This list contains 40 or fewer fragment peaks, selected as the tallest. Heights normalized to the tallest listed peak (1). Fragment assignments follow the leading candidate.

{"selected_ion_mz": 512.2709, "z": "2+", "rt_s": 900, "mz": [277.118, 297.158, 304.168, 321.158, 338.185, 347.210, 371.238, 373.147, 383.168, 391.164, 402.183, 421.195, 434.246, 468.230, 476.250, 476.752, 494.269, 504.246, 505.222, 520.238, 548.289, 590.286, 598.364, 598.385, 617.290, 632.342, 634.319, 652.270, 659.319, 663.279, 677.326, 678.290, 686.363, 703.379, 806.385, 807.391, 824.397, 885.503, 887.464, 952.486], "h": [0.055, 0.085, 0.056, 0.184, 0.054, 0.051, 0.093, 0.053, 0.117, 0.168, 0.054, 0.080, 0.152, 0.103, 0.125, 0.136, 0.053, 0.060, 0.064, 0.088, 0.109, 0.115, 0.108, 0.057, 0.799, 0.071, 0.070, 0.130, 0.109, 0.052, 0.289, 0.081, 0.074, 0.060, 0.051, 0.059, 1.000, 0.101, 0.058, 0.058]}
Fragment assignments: y2 = 321.158, y3 = 434.246, y4 = 548.289, y5 = 677.326, y6 = 824.397, y7 = 952.486, y7++ = 476.752, b3 = 347.210, b4 = 476.250, b5 = 590.286, b6 = 703.379, y5-H2O = 659.319, y6-H2O = 806.385, y7-NH3++ = 468.230, b6-NH3 = 686.363, internal FE = 277.118, internal FEN-H2O = 373.147, internal FEN = 391.164, internal NLC[Propionamide] = 402.183, internal FENL = 504.246
Best candidate: AKFENLC[Propionamide]K [99%]
Modified residues: propionamide on C7
Formula: C45H74N12O13S
Calculated mass: 1022.5219 Da
Mass error: +5.2 ppm
Share of listed intensity explained: 57%
Precursor neutral mass: 1022.527 Da

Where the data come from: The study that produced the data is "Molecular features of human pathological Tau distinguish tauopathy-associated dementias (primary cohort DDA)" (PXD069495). The biological source of the sample is Homo sapiens. Experimental condition: material: cerebral cortex; clinical group: chronic traumatic encephalopathy; extract: sarkosyl-insoluble fraction. For digestion, trypsin was used. Spectra from timsTOF Pro.